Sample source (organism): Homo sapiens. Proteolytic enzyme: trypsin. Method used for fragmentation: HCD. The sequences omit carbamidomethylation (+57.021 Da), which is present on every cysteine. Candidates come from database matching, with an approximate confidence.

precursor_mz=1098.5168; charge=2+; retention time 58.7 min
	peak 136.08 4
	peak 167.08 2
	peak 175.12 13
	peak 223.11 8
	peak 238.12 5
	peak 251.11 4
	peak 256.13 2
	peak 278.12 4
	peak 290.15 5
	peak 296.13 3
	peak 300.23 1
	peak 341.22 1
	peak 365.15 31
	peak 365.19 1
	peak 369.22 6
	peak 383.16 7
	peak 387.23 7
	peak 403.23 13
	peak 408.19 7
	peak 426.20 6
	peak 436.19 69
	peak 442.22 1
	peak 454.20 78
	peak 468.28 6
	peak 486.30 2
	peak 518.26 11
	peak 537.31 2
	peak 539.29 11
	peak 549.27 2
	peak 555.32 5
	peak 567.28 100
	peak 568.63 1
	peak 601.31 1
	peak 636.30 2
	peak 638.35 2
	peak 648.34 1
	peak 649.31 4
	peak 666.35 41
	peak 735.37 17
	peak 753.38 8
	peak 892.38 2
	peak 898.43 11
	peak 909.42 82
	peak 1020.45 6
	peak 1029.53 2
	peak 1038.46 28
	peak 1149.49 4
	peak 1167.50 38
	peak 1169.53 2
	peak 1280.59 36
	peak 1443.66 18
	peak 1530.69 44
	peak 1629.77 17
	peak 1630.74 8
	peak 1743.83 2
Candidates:
1) [Gln->pyro-Glu]-QSPSALVSYIEEPYMDIDR [99%]
Precursor mass error: +4.5 ppm
Cleavages seen: 15 of 18
Protein: Short transient receptor potential channel 4-associated protein (TRPC4AP, Q8TEL6)
Protein positions: 774-792
Observed mass: 2195.019 Da
Order not shown by the fragments: Q1-P3, P13-Y14
Peak labels:
ion	m/z
imm(Y)	136.08
y1	175.12
internal SY-CO	223.11
internal PSA-H2O	238.12
internal SY	251.11
internal PSA	256.13
b3-H2O	278.12
y2	290.15
b3	296.13
b4-H2O	365.15
internal PSAL	369.22
b4	383.16
y3	403.23
a5	426.20
b5-H2O	436.19
b5	454.20
internal PSALV	468.28
y4	518.26
a6	539.29
b6-H2O	549.27
internal PSALVS	555.32
b6	567.28
b7-H2O	648.34
y5	649.31
b7	666.35
b8-H2O	735.37
b8	753.38
y7	909.42
y8-H2O	1020.45
b10	1029.53
y8	1038.46
y9-H2O	1149.49
y9	1167.50
y10	1280.59
y11	1443.66
y12	1530.69
y13	1629.77